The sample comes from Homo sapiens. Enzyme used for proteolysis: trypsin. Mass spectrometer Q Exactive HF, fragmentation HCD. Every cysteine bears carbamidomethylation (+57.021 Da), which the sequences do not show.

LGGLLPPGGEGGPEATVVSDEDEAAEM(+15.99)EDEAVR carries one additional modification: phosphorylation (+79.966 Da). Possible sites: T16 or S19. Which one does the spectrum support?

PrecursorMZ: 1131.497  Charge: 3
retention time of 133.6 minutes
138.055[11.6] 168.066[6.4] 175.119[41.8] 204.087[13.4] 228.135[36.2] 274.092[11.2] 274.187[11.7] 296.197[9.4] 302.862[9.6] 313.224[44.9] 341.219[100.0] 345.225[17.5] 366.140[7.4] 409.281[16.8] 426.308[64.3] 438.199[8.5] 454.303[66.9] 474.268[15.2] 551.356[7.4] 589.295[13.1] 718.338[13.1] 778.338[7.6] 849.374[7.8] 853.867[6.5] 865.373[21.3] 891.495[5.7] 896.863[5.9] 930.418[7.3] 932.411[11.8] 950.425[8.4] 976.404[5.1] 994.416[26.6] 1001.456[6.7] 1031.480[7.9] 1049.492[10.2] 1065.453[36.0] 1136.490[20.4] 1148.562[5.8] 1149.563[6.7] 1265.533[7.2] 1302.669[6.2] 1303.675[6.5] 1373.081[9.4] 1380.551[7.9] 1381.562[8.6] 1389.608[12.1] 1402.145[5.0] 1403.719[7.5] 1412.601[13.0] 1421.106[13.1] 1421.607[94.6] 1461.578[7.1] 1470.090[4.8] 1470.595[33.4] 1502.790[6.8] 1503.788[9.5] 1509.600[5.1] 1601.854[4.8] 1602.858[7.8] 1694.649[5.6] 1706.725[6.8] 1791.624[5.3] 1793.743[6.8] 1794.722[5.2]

b16 at 1403.719, b17 at 1502.790 and y15 at 1791.624 can be explained by S19 but not by T16. Modified at S19: LGGLLPPGGEGGPEATVVS(+79.97)DEDEAAEM(+15.99)EDEAVR.

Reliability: 0.99
Peaks accounted for: [(175.119, "y1"), (274.187, "y2"), (345.225, "y3"), (474.268, "y4"), (589.295, "y5"), (718.338, "y6"), (865.373, "y7"), (994.416, "y8"), (1065.453, "y9"), (1136.490, "y10"), (1265.533, "y11"), (1380.551, "y12"), (1509.600, "y13"), (1791.624, "y15"), (1470.090, "y28^2"), (228.135, "b3"), (341.219, "b4"), (454.303, "b5"), (551.356, "b6"), (891.495, "b10"), (1302.669, "b15"), (1403.719, "b16"), (1502.790, "b17"), (1601.854, "b18"), (930.418, "y8-CH4SO"), (976.404, "y8-H2O"), (1001.456, "y9-CH4SO"), (896.863, "y16-H3PO4^2"), (1421.106, "y28-H3PO4^2"), (1461.578, "y28-NH3^2"), (313.224, "a4"), (426.308, "a5"), (438.199, "internal PPGGE"), (1303.675, "b15 iso1"), (1381.562, "y12 iso1"), (1503.788, "b17 iso1"), (1602.858, "b18 iso1")]